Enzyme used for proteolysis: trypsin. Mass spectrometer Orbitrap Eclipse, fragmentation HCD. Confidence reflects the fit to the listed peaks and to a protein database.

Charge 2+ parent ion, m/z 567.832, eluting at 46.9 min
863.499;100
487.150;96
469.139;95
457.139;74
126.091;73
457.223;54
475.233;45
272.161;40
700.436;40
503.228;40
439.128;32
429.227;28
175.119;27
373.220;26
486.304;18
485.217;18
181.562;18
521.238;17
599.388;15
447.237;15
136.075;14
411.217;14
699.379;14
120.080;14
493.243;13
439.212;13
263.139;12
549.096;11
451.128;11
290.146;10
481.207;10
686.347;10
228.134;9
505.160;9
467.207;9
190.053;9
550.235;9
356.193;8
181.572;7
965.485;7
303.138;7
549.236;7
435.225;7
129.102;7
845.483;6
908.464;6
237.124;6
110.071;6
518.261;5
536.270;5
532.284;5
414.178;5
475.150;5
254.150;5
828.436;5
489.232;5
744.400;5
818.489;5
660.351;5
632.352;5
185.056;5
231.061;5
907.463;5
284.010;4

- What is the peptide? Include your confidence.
  * TK(+42.01)YTIIPTR, probability 98%

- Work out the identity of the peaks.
  126.091 Imm-K(ac)-17, 136.075 Imm-Y, 175.119 y1, 254.150 b2-18, 272.161 b2, 356.193 y3-17, 373.220 y3, 435.225 b3, 486.304 y4, 518.261 b4-18, 536.270 b4, 599.388 y5, 700.436 y6, 845.483 y7-18, 863.499 y7

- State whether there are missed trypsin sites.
  No.

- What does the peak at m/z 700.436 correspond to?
  What appears at m/z 700.436 is y6, namely the last 6 residues (TIIPTR), charge 1+.

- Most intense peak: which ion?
  The peak at m/z 863.499 is the ion y7, which here means the last 7 residues (YTIIPTR), charge 1+.